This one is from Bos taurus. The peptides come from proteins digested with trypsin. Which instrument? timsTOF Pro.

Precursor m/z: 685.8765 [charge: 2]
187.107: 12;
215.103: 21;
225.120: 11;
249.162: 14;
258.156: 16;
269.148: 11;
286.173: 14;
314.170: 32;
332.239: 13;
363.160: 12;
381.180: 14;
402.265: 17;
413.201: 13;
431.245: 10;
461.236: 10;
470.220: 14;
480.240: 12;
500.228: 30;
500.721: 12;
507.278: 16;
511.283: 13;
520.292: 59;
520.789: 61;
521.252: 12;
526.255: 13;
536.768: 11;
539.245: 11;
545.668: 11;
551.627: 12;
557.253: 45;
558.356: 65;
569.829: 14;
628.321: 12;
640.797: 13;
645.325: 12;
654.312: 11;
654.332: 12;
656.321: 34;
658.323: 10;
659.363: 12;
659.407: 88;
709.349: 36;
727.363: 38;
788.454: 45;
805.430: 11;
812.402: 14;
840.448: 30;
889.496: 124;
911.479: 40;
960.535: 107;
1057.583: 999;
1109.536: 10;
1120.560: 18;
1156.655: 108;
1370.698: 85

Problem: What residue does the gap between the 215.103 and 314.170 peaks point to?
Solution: The difference is 99.067, which corresponds to valine (V), residue mass 99.068.

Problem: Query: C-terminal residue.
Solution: Lysine (K)

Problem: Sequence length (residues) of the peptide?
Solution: 14 amino acid residues.

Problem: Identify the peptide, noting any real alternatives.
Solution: DVVPATETGVALAK
Posterior probability: 99%

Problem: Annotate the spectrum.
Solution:
m/z 187.107: a2
m/z 215.103: b2
m/z 286.173: a3
m/z 314.170: b3
m/z 402.265: y4
m/z 520.292: y11-H2O^2+
m/z 520.789: y11-NH3^2+
m/z 557.253: int PATETG
m/z 558.356: y6
m/z 569.829: y12-H2O^2+
m/z 659.407: y7
m/z 788.454: y8
m/z 889.496: y9
m/z 960.535: y10
m/z 1057.583: y11
m/z 1156.655: y12

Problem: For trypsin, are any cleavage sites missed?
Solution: There are none.